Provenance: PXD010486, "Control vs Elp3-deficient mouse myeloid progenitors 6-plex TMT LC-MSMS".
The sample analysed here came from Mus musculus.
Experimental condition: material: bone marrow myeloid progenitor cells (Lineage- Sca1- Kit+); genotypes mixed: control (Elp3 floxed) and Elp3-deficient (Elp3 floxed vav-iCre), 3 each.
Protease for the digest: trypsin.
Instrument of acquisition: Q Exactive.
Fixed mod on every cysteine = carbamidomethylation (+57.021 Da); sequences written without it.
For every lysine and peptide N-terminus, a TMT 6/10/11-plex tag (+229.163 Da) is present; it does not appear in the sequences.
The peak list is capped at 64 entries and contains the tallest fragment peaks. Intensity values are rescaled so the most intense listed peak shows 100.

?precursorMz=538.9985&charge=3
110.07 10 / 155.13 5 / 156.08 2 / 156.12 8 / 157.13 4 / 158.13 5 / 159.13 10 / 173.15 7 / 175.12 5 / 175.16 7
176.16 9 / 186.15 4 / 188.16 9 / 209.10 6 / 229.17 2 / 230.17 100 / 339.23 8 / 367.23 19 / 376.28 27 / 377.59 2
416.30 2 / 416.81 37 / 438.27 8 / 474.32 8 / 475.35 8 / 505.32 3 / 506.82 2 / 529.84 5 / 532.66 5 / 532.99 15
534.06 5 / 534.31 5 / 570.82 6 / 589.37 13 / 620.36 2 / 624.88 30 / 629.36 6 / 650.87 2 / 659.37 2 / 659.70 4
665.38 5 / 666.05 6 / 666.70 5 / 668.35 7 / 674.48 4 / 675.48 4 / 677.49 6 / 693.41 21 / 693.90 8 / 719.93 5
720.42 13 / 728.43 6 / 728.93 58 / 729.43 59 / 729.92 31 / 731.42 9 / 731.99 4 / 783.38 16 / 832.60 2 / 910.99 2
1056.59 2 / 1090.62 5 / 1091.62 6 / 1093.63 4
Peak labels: 376.28 (y1 +K), 475.35 (y2 +V), 832.60 (y3 +K), 416.81 (y3++), 624.88 (y6++ +CQQ), 367.23 (b1 +H), 783.38 (b4 +CQQ), 570.82 (b5++ +K), 620.36 (b6++ +V), 339.23 (a1), 532.99 (parent-H2O+++), 110.07 (immonium H), 230.17 (intact tag)
Match: HCQQKVK - 70%
Measured neutral mass: 1613.974 Da